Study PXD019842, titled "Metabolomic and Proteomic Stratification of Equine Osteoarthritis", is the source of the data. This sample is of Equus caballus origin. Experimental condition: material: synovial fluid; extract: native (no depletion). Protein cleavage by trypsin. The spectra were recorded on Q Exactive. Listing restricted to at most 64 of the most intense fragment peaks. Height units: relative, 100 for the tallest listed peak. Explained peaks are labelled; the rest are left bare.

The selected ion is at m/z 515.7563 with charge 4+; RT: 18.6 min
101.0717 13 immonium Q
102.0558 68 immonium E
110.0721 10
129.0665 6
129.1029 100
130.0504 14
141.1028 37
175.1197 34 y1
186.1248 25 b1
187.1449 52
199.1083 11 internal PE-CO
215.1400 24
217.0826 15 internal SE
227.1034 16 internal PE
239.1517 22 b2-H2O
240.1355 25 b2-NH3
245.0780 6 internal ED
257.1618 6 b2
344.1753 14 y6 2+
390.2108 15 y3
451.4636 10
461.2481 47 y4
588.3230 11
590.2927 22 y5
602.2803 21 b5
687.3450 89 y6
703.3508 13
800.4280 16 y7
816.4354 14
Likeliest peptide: [Carbamidomethyl]-KATEDEGSEQKIPEATNR (prob. 0.80); or K[Carbamidomethyl]ATEDEGSEQKIPEATNR (prob. 0.05)
Observed mass: 2058.996 Da